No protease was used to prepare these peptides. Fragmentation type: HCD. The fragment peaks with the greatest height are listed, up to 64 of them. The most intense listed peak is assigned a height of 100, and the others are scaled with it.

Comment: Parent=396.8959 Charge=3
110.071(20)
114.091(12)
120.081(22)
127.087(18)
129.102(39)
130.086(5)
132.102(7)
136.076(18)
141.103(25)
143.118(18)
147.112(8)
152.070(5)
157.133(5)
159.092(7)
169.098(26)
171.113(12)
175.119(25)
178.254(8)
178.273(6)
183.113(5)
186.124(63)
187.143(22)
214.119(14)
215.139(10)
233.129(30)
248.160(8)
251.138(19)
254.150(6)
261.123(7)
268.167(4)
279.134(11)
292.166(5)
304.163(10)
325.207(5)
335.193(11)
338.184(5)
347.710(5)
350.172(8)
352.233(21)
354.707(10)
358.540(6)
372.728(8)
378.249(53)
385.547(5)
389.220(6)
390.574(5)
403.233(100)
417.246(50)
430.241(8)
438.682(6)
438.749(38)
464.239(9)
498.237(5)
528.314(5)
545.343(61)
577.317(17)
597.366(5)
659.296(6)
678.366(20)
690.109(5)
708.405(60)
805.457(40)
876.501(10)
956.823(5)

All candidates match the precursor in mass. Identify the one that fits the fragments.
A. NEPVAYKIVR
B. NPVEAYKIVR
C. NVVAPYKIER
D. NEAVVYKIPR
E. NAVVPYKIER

Candidate C.

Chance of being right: 0.99
Interpreted peaks: y6^2 at 403.233; a2 at 186.124; y4 at 545.343; y5 at 708.405; y3 at 417.246; y6 at 805.457; y7^2 at 438.749; int. PY-CO at 233.129; int. AP at 169.098; y1 at 175.119; int. AP-CO at 141.103; int. VA-CO at 143.118; immonium Y at 136.076; b2 at 214.119; int. VA at 171.113; y2 at 304.163; y7 at 876.501; y5^2 at 354.707; y7-NH3^2 at 430.241; int. PY at 261.123; int. PYK at 389.220; int. YK at 292.166; y4-NH3 at 528.314; int. VAP at 268.167